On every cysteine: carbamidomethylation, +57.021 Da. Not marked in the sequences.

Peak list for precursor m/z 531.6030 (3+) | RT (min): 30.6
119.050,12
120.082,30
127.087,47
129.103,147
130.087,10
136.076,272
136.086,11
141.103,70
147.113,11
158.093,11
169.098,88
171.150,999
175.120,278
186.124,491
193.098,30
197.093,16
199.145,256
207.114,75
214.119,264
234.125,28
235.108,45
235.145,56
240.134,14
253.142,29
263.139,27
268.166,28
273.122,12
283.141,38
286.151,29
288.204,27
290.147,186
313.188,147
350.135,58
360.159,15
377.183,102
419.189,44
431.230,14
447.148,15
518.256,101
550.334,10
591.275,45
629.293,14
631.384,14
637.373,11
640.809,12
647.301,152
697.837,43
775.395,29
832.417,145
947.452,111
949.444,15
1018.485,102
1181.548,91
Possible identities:
  VVNVYADGKEVEDR (near certain, 99%)
Mods: none | Theoretical neutral mass: 1591.7842 Da | Error: +1.9 ppm | Share of listed intensity explained: 85% | Stretches of unproven order: none
Labelled peaks: 171.150 a2 | 186.124 internal GK | 175.120 y1 | 136.076 imm(Y) | 214.119 internal VN | 199.145 b2 | 290.147 y2 | 647.301 y5 | 313.188 b3 | 832.417 y7 | 947.452 y8 | 1018.485 y9 | 377.183 internal NVY | 518.256 y4 | 1181.548 y10 | 207.114 internal YA-CO | 350.135 internal YAD | 235.145 internal VY-CO | 235.108 internal YA | 591.275 y10²⁺ | 419.189 y3 | 697.837 y12²⁺ | 775.395 y6 | 263.139 internal VY | 629.293 y5-H2O | 640.809 y11²⁺ | 273.122 y2-NH3 | 158.093 y1-NH3

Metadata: Sample: Homo sapiens. Fragmentation: HCD.